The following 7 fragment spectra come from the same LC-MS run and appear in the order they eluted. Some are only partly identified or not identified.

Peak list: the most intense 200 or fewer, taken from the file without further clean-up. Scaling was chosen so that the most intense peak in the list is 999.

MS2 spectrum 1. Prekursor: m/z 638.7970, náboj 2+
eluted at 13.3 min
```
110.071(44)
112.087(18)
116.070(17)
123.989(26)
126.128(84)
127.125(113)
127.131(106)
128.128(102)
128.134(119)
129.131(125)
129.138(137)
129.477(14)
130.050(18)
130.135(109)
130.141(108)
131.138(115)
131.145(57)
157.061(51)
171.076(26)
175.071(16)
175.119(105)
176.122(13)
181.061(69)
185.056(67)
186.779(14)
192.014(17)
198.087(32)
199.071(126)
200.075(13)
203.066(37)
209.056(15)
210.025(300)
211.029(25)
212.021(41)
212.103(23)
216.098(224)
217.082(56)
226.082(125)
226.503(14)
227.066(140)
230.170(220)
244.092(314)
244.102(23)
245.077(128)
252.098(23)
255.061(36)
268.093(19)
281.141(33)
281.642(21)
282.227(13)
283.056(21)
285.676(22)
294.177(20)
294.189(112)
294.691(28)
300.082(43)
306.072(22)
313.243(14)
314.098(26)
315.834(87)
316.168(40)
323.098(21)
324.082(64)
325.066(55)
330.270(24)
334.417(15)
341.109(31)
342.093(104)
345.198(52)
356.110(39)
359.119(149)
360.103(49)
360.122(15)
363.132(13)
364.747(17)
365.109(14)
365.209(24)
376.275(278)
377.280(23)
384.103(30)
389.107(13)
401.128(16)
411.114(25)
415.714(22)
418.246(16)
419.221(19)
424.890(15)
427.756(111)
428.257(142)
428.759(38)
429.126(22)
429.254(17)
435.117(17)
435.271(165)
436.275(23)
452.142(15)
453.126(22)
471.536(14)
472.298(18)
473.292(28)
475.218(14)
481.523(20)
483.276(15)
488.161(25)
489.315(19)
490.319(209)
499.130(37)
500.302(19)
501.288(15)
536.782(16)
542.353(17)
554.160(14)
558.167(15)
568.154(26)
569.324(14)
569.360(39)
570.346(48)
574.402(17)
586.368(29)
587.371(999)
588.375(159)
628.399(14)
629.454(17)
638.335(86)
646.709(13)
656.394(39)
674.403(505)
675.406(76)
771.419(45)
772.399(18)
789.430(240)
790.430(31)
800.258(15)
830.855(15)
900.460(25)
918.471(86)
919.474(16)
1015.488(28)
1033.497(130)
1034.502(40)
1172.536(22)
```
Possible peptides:
- NEDEDSPNK[+229.1629]: 99%
Modifications: a TMT 6/10/11-plex tag on K9 | Explained intensity: 65% | Backbone bonds with an ion: 7 of 8 | Protein match: Large ribosomal subunit protein eL31 (Rpl31, P62900) | Measured neutral mass: 1275.579 Da
Ion assignments: 376.275 [y1]; 490.319 [y2]; 587.371 [y3]; 674.403 [y4]; 789.430 [y5]; 918.471 [y6]; 1033.497 [y7]; 244.092 [b2]; 359.119 [b3]; 488.161 [b4]; 473.292 [y2-NH3]; 569.360 [y3-H2O]; 570.346 [y3-NH3]; 656.394 [y4-H2O]; 771.419 [y5-H2O]; 772.399 [y5-NH3]; 900.460 [y6-H2O]; 1015.488 [y7-H2O]; 226.082 [b2-H2O]; 227.066 [b2-NH3]; 341.109 [b3-H2O]; 342.093 [b3-NH3]; 216.098 [a2]; 175.071 [internal-DS-CO]; 185.056 [internal-DS-H2O]; 203.066 [internal-DS]; 212.103 [internal-PN]; 217.082 [internal-ED-CO]; 245.077 [internal-ED]; 360.103 [internal-DED]; 230.170 [tag ion]; 126.128 [reporter ion]; 127.125 [reporter ion]; 127.131 [reporter ion]; 128.128 [reporter ion]; 128.134 [reporter ion]; 129.131 [reporter ion]; 129.138 [reporter ion]; 130.135 [reporter ion]; 130.141 [reporter ion]; 131.138 [reporter ion]; 131.145 [reporter ion]; 360.122 [b3 13C]; 377.280 [y1 13C]; 588.375 [y3 13C]; 675.406 [y4 13C]; 790.430 [y5 13C]; 919.474 [y6 13C]; 1034.502 [y7 13C]

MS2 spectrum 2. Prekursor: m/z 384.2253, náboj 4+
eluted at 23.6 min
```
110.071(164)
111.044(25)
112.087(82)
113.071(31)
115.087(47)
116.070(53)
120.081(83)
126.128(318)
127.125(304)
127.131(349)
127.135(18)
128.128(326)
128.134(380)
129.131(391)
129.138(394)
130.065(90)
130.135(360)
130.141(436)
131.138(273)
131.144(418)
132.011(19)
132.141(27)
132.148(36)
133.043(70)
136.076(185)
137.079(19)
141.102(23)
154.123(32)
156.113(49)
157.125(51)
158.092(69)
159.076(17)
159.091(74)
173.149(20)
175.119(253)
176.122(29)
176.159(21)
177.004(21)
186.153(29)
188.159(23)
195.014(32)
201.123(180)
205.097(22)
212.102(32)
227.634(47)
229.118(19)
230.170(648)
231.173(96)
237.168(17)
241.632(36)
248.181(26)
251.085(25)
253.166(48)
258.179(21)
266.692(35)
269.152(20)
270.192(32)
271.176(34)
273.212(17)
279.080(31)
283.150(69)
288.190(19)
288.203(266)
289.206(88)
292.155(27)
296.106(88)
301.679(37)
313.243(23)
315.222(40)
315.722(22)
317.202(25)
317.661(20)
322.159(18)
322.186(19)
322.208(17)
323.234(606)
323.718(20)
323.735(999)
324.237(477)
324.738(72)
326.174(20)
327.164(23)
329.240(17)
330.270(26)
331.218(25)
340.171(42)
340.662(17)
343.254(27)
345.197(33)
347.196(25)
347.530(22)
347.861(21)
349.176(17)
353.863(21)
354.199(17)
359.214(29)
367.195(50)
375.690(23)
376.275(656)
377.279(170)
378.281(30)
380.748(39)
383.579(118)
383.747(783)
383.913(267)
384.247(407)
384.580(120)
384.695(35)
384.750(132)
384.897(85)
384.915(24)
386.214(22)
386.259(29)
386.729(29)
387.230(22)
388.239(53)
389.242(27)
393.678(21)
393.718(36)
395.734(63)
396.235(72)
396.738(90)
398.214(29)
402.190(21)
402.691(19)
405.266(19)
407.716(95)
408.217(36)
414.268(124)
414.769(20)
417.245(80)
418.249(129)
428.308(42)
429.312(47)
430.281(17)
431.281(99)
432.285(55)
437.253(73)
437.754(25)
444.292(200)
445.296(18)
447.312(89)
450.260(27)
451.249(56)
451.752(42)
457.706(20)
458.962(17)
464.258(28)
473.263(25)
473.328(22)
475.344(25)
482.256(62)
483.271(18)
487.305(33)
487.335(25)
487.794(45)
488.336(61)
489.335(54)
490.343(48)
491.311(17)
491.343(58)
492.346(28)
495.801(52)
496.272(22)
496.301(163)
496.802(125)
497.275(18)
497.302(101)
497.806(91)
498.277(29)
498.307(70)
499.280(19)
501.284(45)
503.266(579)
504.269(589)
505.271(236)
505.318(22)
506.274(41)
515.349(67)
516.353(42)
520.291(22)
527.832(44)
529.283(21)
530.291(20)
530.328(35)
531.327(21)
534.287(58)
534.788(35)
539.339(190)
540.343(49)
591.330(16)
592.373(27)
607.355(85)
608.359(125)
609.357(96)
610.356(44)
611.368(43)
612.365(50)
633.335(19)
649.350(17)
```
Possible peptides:
- K[+229.1629]EREEWAK[+229.1629]: 60%
- [+229.1629]-KEREEWAK[+229.1629]: 5%
- other: 35%
The doubt is over which residue is modified.
Measured neutral mass: 1532.872 Da
Ion assignments (first sequence): 376.275 [y1]; 447.312 [y2]; 317.202 [y3 2+]; 487.305 [b2]; 322.208 [b3 2+]; 386.729 [b4 2+]; 451.249 [b5 2+]; 430.281 [y2-NH3]; 330.270 [a1]; 112.087 [Imm-R-NH3]; 159.091 [Imm-W]; 230.170 [tag ion]; 126.128 [reporter ion]; 127.125 [reporter ion]; 127.131 [reporter ion]; 127.135 [reporter ion]; 128.128 [reporter ion]; 128.134 [reporter ion]; 129.131 [reporter ion]; 129.138 [reporter ion]; 130.135 [reporter ion]; 130.141 [reporter ion]; 131.138 [reporter ion]; 131.144 [reporter ion]; 132.141 [reporter ion 13C]; 132.148 [reporter ion 13C]; 231.173 [tag ion 13C]; 377.279 [y1 13C]; 378.281 [y1 13C2]; 387.230 [b4 2+ 13C]; 451.752 [b5 2+ 13C]

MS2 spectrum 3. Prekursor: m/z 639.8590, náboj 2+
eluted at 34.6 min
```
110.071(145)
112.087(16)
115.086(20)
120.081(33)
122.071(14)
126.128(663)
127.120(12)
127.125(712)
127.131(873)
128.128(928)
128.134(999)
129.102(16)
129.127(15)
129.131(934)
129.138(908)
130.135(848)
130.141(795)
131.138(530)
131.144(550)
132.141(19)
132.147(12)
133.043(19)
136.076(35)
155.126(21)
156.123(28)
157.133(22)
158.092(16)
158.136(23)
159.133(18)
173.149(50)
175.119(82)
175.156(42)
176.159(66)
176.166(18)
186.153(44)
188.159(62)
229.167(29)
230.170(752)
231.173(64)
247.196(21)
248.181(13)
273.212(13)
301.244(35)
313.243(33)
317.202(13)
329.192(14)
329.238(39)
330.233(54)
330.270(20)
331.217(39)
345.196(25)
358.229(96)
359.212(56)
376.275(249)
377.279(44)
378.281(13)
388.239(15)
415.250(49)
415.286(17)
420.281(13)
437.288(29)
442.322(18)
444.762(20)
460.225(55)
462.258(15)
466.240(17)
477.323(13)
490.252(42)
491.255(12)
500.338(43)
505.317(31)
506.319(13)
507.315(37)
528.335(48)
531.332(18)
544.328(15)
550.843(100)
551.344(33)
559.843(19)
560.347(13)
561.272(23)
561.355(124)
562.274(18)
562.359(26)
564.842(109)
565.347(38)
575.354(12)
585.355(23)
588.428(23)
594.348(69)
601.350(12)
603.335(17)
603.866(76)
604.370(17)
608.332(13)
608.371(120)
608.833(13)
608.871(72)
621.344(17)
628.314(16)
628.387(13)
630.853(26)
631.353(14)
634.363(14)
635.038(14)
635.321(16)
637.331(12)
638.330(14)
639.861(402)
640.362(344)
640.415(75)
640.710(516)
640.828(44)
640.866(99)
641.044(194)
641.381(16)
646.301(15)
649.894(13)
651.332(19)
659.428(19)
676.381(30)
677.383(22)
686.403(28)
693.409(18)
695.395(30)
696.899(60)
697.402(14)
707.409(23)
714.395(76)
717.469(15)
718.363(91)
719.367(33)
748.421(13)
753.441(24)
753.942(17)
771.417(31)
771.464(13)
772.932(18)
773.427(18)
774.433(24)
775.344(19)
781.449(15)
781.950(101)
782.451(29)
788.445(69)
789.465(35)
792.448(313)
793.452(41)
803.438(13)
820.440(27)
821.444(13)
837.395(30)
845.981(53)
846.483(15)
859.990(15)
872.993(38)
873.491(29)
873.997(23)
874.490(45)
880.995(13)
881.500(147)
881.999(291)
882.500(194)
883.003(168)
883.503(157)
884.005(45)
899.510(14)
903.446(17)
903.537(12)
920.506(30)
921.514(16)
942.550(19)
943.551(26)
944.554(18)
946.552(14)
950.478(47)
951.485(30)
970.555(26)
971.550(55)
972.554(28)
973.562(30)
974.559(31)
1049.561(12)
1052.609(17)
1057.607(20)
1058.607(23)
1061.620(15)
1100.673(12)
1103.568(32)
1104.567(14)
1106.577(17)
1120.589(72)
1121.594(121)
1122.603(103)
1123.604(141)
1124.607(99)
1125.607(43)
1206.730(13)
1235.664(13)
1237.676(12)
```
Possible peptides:
- [+229.1629]-EMLN[+0.9840]GQK[+229.1629]: 60%
- other: 40%
Measured neutral mass: 1277.703 Da
Ion assignments: 376.275 [y1]; 561.355 [y3]; 676.381 [y4]; 789.465 [y5]; 920.506 [y6]; 359.212 [b1]; 490.252 [b2]; 603.335 [b3]; 718.363 [b4]; 903.446 [b6]; 544.328 [y3-NH3]; 331.217 [a1]; 462.258 [a2]; 630.853 [prec-H2O 2+]; 639.861 [prec 2+]; 230.170 [tag ion]; 126.128 [reporter ion]; 127.120 [reporter ion]; 127.125 [reporter ion]; 127.131 [reporter ion]; 128.128 [reporter ion]; 128.134 [reporter ion]; 129.127 [reporter ion]; 129.131 [reporter ion]; 129.138 [reporter ion]; 130.135 [reporter ion]; 130.141 [reporter ion]; 131.138 [reporter ion]; 131.144 [reporter ion]; 132.141 [reporter ion 13C]; 132.147 [reporter ion 13C]; 231.173 [tag ion 13C]; 377.279 [y1 13C]; 378.281 [y1 13C2]; 491.255 [b2 13C]; 562.359 [y3 13C]; 631.353 [prec-H2O 2+ 13C]; 640.362 [prec 2+ 13C]; 677.383 [y4 13C]; 719.367 [b4 13C]; 921.514 [y6 13C]

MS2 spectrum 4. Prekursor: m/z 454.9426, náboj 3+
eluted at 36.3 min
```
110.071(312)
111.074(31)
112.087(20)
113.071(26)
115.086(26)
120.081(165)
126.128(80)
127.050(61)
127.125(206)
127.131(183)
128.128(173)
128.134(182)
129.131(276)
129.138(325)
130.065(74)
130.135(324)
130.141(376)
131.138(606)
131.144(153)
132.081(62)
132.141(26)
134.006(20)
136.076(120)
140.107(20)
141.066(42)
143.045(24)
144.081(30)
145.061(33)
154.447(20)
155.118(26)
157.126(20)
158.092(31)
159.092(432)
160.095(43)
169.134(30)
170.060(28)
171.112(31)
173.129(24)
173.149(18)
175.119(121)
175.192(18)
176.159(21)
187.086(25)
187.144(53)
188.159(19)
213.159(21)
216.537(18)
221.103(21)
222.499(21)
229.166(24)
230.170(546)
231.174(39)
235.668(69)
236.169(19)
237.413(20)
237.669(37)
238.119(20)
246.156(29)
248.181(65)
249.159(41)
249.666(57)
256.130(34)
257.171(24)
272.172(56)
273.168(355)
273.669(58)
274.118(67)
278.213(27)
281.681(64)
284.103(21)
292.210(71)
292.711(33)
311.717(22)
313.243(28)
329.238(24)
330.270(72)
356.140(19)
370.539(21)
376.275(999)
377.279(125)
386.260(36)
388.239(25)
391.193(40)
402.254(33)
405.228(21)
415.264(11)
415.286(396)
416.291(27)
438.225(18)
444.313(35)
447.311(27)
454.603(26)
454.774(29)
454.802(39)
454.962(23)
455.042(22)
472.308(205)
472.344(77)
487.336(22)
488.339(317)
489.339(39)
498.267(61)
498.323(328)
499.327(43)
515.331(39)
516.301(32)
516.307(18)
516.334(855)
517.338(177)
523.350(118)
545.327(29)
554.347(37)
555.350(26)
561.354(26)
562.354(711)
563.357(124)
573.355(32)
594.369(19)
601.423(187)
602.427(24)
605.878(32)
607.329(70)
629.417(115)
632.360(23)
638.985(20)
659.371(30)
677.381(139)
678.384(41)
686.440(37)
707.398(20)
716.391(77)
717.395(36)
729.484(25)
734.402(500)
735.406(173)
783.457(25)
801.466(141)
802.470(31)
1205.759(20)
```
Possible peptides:
- K[+229.1629]GTIGDWK[+229.1629]: 90%
Modifications: a TMT 6/10/11-plex tag on K1 and a TMT 6/10/11-plex tag on K8 | Explained intensity: 74% | Backbone bonds with an ion: 6 of 7 | Measured neutral mass: 1361.806 Da
Ion assignments: 376.275 [y1]; 562.354 [y2]; 281.681 [y2 2+]; 677.381 [y3]; 734.402 [y4]; 415.286 [b2]; 516.334 [b3]; 629.417 [b4]; 686.440 [b5]; 801.466 [b6]; 545.327 [y2-NH3]; 273.168 [y2-NH3 2+]; 659.371 [y3-H2O]; 716.391 [y4-H2O]; 498.323 [b3-H2O]; 249.666 [b3-H2O 2+]; 783.457 [b6-H2O]; 330.270 [a1]; 488.339 [a3]; 601.423 [a4]; 171.112 [internal-IG]; 159.092 [Imm-W]; 230.170 [tag ion]; 126.128 [reporter ion]; 127.125 [reporter ion]; 127.131 [reporter ion]; 128.128 [reporter ion]; 128.134 [reporter ion]; 129.131 [reporter ion]; 129.138 [reporter ion]; 130.135 [reporter ion]; 130.141 [reporter ion]; 131.138 [reporter ion]; 131.144 [reporter ion]; 132.141 [reporter ion 13C]; 160.095 [Imm-W 13C]; 231.174 [tag ion 13C]; 273.669 [y2-NH3 2+ 13C]; 377.279 [y1 13C]; 416.291 [b2 13C]; 489.339 [a3 13C]; 499.327 [b3-H2O 13C]; 517.338 [b3 13C]; 563.357 [y2 13C]; 602.427 [a4 13C]; 678.384 [y3 13C]; 717.395 [y4-H2O 13C]; 735.406 [y4 13C]; 802.470 [b6 13C]

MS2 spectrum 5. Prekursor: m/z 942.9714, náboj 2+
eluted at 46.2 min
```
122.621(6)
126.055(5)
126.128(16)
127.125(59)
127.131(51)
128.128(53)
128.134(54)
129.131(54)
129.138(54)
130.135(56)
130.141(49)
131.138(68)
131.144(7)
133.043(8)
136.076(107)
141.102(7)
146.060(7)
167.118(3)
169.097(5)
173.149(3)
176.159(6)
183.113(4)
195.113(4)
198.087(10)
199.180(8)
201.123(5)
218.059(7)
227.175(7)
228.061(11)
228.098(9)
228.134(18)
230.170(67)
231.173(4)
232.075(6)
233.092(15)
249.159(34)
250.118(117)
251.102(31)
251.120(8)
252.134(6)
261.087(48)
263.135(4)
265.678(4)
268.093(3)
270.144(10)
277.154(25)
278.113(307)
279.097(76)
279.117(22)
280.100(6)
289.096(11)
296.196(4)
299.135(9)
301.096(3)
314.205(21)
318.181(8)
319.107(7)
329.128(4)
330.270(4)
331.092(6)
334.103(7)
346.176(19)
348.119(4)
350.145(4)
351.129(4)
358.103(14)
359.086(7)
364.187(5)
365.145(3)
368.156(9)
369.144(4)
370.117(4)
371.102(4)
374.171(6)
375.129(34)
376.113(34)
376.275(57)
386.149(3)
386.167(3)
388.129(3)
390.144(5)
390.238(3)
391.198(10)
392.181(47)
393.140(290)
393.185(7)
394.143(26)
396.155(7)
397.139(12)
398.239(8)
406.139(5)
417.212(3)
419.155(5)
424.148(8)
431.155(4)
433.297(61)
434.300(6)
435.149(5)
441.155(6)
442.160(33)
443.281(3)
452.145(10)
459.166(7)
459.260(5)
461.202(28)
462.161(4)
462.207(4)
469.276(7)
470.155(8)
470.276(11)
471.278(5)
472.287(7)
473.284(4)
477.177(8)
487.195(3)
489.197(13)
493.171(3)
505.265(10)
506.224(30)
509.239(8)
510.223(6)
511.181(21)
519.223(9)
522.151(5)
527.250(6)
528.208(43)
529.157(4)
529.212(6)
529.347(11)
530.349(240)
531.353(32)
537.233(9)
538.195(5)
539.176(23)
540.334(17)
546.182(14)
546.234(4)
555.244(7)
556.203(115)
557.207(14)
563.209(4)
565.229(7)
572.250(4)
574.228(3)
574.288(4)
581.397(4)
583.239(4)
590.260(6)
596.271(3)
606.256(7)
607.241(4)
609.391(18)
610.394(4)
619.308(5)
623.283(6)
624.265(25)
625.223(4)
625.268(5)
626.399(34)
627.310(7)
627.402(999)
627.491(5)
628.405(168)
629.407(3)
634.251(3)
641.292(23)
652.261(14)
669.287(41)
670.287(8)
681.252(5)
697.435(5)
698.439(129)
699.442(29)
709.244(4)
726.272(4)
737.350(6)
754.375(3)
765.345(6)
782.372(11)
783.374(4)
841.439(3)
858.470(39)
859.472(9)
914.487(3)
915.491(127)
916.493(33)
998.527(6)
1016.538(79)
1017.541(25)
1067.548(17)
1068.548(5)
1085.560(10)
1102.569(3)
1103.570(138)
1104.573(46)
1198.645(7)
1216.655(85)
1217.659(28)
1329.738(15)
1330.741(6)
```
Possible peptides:
- NYDYILSTGC[+57.0215]APPGK[+229.1629]: 99%
Modifications: carbamidomethylation on C10 and a TMT 6/10/11-plex tag on K15 | Explained intensity: 86% | Backbone bonds with an ion: 13 of 14 | Protein match: Glycine N-methyltransferase (Gnmt, Q9QXF8) | Measured neutral mass: 1883.928 Da
Ion assignments: 376.275 [y1]; 433.297 [y2]; 530.349 [y3]; 627.402 [y4]; 698.439 [y5]; 858.470 [y6]; 915.491 [y7]; 1016.538 [y8]; 1103.570 [y9]; 1216.655 [y10]; 1329.738 [y11]; 278.113 [b2]; 393.140 [b3]; 556.203 [b4]; 669.287 [b5]; 782.372 [b6]; 609.391 [y4-H2O]; 841.439 [y6-NH3]; 998.527 [y8-H2O]; 1085.560 [y9-H2O]; 1198.645 [y10-H2O]; 261.087 [b2-NH3]; 375.129 [b3-H2O]; 376.113 [b3-NH3]; 538.195 [b4-H2O]; 539.176 [b4-NH3]; 652.261 [b5-NH3]; 765.345 [b6-NH3]; 250.118 [a2]; 365.145 [a3]; 528.208 [a4]; 641.292 [a5]; 754.375 [a6]; 141.102 [internal-AP-CO]; 167.118 [internal-PP-CO]; 169.097 [internal-AP]; 183.113 [internal-LS-H2O]; 195.113 [internal-PP]; 199.180 [internal-IL-CO]; 201.123 [internal-LS]; 218.059 [internal-GC[+57.0215]]; 227.175 [internal-IL]; 232.075 [internal-C[+57.0215]A]; 249.159 [internal-YI-CO]; 251.102 [internal-YD-CO]; 252.134 [internal-PPG]; 277.154 [internal-YI]; 279.097 [internal-YD]; 289.096 [internal-GC[+57.0215]A]; 296.196 [internal-ILS-H2O]; 301.096 [internal-TGC[+57.0215]-H2O]; 314.205 [internal-ILS]; 319.107 [internal-TGC[+57.0215]]; 329.128 [internal-C[+57.0215]AP]; 386.149 [internal-GC[+57.0215]AP]; 390.144 [internal-TGC[+57.0215]A]; 390.238 [internal-YIL]; 392.181 [internal-DYI]; 406.139 [internal-STGC[+57.0215]]; 442.160 [internal-YDY]; 505.265 [internal-DYIL]; 555.244 [internal-YDYI]; 133.043 [Imm-C(cam)]; 136.076 [Imm-Y]; 230.170 [tag ion]; 126.128 [reporter ion]; 127.125 [reporter ion]; 127.131 [reporter ion]; 128.128 [reporter ion]; 128.134 [reporter ion]; 129.131 [reporter ion]; 129.138 [reporter ion]; 130.135 [reporter ion]; 130.141 [reporter ion]; 131.138 [reporter ion]; 131.144 [reporter ion]; 231.173 [tag ion 13C]; 251.120 [a2 13C]; 279.117 [b2 13C]; 280.100 [internal-YD 13C]; 393.185 [internal-DYI 13C]; 394.143 [b3 13C]; 434.300 [y2 13C]; 529.212 [a4 13C]; 531.353 [y3 13C]; 557.207 [b4 13C]; 610.394 [y4-H2O 13C]; 628.405 [y4 13C]; 629.407 [y4 13C2]; 670.287 [b5 13C]; 699.442 [y5 13C]; 783.374 [b6 13C]; 859.472 [y6 13C]; 916.493 [y7 13C]; 1017.541 [y8 13C]; 1104.573 [y9 13C]; 1217.659 [y10 13C]; 1330.741 [y11 13C]

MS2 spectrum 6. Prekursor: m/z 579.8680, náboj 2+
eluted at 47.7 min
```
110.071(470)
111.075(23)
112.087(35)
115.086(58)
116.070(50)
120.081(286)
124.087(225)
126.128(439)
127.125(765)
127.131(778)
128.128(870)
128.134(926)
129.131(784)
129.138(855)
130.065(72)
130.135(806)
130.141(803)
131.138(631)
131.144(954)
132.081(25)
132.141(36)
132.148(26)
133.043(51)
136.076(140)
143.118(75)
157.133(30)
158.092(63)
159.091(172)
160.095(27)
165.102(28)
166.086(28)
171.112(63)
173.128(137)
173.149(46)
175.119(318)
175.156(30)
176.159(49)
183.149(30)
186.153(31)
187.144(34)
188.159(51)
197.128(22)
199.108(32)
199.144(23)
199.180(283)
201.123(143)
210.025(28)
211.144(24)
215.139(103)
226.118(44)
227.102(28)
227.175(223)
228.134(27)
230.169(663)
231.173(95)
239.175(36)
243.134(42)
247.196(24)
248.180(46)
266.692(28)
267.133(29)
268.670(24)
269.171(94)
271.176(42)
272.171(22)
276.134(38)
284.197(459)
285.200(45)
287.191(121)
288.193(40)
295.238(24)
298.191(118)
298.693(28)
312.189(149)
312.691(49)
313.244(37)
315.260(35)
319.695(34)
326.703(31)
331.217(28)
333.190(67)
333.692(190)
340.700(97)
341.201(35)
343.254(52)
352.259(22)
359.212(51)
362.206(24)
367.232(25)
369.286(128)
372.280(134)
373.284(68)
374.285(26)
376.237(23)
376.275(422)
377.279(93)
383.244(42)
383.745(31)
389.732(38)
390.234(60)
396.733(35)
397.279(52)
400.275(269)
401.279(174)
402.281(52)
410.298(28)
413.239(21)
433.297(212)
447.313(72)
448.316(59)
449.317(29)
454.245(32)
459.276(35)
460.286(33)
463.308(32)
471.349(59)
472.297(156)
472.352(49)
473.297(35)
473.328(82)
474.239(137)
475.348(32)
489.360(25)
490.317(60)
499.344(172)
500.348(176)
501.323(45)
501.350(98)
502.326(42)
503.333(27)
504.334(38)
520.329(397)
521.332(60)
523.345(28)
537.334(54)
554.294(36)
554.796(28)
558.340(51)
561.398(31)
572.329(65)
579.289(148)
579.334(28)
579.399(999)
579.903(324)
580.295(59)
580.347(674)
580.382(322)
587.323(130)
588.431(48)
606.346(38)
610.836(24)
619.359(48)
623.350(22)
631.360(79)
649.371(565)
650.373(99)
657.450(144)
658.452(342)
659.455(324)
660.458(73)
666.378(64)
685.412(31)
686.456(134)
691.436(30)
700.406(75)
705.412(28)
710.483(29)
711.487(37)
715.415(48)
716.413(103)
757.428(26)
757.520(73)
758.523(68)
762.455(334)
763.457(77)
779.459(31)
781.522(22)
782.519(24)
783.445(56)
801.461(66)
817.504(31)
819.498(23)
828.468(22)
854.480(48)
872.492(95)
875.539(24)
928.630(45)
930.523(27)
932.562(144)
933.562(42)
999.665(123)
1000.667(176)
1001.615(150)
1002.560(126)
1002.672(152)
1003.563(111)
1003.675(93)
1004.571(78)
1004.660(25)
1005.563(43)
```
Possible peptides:
- ILGLIESGK[+229.1629]: 99%
Modifications: a TMT 6/10/11-plex tag on K9 | Explained intensity: 49% | Backbone bonds with an ion: 7 of 8 | Protein match: Aldehyde dehydrogenase, cytosolic 1 (Aldh1a7, O35945) | Measured neutral mass: 1157.721 Da
Ion assignments: 376.275 [y1]; 433.297 [y2]; 520.329 [y3]; 649.371 [y4]; 762.455 [y5]; 875.539 [y6]; 932.562 [y7]; 227.175 [b2]; 284.197 [b3]; 397.279 [b4]; 631.360 [y4-H2O]; 199.180 [a2]; 369.286 [a4]; 413.239 [internal-GLIE]; 230.169 [tag ion]; 126.128 [reporter ion]; 127.125 [reporter ion]; 127.131 [reporter ion]; 128.128 [reporter ion]; 128.134 [reporter ion]; 129.131 [reporter ion]; 129.138 [reporter ion]; 130.135 [reporter ion]; 130.141 [reporter ion]; 131.138 [reporter ion]; 131.144 [reporter ion]; 132.141 [reporter ion 13C]; 132.148 [reporter ion 13C]; 231.173 [tag ion 13C]; 285.200 [b3 13C]; 377.279 [y1 13C]; 521.332 [y3 13C]; 650.373 [y4 13C]; 763.457 [y5 13C]; 933.562 [y7 13C]

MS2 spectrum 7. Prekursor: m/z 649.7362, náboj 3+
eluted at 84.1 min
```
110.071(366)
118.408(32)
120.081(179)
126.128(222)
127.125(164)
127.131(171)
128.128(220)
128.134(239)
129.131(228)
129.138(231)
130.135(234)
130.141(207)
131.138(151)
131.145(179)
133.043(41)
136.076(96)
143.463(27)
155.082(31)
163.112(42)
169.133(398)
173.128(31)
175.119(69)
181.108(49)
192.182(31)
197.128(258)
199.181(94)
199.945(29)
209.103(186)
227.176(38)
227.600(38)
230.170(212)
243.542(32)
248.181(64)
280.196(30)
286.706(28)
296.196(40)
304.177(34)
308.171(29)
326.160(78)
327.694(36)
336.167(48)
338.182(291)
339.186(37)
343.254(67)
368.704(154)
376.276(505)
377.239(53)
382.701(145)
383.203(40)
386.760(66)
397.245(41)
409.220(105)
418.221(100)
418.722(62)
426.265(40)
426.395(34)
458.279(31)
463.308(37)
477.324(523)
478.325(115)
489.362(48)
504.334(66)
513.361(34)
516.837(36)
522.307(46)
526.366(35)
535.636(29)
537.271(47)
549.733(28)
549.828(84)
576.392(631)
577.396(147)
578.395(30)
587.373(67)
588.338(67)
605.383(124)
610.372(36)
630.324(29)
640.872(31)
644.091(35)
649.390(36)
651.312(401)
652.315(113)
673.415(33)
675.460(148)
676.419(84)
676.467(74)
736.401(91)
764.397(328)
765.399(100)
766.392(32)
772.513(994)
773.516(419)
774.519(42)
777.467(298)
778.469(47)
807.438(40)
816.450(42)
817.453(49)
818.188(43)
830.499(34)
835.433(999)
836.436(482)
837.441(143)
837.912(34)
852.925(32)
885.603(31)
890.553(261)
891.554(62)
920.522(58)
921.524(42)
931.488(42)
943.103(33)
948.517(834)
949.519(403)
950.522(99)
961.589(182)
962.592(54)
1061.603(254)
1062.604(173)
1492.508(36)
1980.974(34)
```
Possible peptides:
- [+229.1629]-FC[+57.0215]NLALLLPVVTK[+229.1629] with an M+1 precursor: 99%
Modifications: a TMT 6/10/11-plex tag on the N-terminus, carbamidomethylation on C2 and a TMT 6/10/11-plex tag on K13 | Explained intensity: 68% | Backbone bonds with an ion: 11 of 12 | Protein match: Regulator of microtubule dynamics protein 2 (Rmdn2, Q8BSE0) | Measured neutral mass: 1946.187 Da (M+1 peak)
Ion assignments: 376.276 [y1]; 477.324 [y2]; 576.392 [y3]; 675.460 [y4]; 772.513 [y5]; 386.760 [y5 2+]; 885.603 [y6]; 377.239 [b1]; 537.271 [b2]; 764.397 [b4]; 835.433 [b5]; 948.517 [b6]; 1061.603 [b7]; 931.488 [b6-NH3]; 736.401 [a4]; 807.438 [a5]; 920.522 [a6]; 169.133 [internal-PV-CO]; 197.128 [internal-PV]; 199.181 [internal-LL-CO]; 227.176 [internal-LL]; 296.196 [internal-PVV]; 397.245 [internal-PVVT]; 120.081 [Imm-F]; 133.043 [Imm-C(cam)]; 230.170 [tag ion]; 126.128 [reporter ion]; 127.125 [reporter ion]; 127.131 [reporter ion]; 128.128 [reporter ion]; 128.134 [reporter ion]; 129.131 [reporter ion]; 129.138 [reporter ion]; 130.135 [reporter ion]; 130.141 [reporter ion]; 131.138 [reporter ion]; 131.145 [reporter ion]; 478.325 [y2 13C]; 577.396 [y3 13C]; 578.395 [y3 13C2]; 676.467 [y4 13C]; 765.399 [b4 13C]; 773.516 [y5 13C]; 774.519 [y5 13C2]; 836.436 [b5 13C]; 837.441 [b5 13C2]; 921.524 [a6 13C]; 949.519 [b6 13C]; 950.522 [b6 13C2]; 1062.604 [b7 13C]

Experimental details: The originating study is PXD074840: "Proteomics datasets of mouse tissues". The sample was prepared from Mus musculus. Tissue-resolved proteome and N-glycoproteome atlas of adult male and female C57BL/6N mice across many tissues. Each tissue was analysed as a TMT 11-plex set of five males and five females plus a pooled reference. The digest was prepared with trypsin. These are HCD spectra acquired on Orbitrap Exploris 240.